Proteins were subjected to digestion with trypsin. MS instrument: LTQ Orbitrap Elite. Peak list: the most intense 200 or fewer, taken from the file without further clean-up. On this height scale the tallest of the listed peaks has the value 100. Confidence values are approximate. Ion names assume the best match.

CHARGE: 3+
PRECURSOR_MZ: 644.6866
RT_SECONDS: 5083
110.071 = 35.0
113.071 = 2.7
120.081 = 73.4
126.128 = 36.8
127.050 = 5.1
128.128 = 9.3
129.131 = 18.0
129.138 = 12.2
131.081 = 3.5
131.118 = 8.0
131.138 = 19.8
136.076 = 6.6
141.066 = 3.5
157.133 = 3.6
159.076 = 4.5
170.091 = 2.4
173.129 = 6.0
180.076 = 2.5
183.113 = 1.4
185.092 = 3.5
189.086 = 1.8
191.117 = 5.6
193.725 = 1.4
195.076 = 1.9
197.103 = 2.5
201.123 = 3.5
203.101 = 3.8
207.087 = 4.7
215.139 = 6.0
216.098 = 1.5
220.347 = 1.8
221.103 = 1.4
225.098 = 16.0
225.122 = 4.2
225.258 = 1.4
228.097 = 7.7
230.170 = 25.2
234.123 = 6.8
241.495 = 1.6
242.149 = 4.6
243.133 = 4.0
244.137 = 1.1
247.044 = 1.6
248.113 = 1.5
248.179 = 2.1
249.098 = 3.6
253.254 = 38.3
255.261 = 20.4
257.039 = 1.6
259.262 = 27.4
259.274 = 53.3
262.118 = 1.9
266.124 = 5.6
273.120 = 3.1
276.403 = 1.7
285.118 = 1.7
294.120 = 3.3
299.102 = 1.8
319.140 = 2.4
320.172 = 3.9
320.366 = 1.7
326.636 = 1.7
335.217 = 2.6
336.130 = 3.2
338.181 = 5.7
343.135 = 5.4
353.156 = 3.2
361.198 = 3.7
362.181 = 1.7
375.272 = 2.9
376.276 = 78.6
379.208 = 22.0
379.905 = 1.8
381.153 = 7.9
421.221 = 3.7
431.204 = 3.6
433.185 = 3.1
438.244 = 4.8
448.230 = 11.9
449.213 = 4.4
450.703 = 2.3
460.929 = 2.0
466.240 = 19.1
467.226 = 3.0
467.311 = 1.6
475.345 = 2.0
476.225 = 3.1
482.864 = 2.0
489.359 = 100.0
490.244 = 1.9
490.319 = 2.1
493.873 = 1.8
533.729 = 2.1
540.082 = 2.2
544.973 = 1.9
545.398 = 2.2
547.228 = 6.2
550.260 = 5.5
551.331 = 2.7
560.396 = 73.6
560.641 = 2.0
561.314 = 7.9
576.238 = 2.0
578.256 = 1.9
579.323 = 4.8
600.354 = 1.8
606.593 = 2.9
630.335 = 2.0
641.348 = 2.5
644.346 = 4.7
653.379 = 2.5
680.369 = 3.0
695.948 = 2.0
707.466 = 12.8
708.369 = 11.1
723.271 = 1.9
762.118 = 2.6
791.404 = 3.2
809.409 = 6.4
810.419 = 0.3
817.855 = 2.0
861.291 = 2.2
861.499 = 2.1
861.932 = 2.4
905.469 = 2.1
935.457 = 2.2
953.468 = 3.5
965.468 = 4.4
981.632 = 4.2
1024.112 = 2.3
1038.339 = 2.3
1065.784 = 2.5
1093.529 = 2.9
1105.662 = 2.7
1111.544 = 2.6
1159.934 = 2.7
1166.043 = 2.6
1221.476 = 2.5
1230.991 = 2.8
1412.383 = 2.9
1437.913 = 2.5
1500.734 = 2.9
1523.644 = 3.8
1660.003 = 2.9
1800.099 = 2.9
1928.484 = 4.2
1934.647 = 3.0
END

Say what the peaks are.
376.276	y1
489.359	y2
560.396	y3
707.466	y4
242.149	b2
379.208	b3
466.240	b4
579.323	b5
708.369	b6
809.409	b7
953.468	b9
1111.544	b11
861.499	y6-NH3
225.122	b2-NH3
361.198	b3-H2O
362.181	b3-NH3
448.230	b4-H2O
449.213	b4-NH3
561.314	b5-H2O
791.404	b7-H2O
935.457	b9-H2O
1093.529	b11-H2O
438.244	a4
551.331	a5
680.369	a6
131.081	internal GT-CO
141.066	internal GT-H2O
159.076	internal GT
173.129	internal SI-CO
183.113	internal SI-H2O
189.086	internal TS
197.103	internal HS-CO
201.123	internal SI
207.087	internal HS-H2O
215.139	internal IE-CO
216.098	internal GTG
225.098	internal HS
234.123	internal NF-CO
243.133	internal IE
262.118	internal NF
266.124	internal QH
273.120	internal TGN
319.140	internal GNF
320.172	internal HSI-H2O
338.181	internal HSI
353.156	internal QHS
467.226	internal HSIE
110.071	imm. H
120.081	imm. F
230.170	tag ion
126.128	reporter ion
128.128	reporter ion
129.131	reporter ion
129.138	reporter ion
131.138	reporter ion
244.137	internal IE isotope
810.419	b7 isotope

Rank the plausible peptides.
1. LQHSIETSGTGNFALK(tmt) - 99%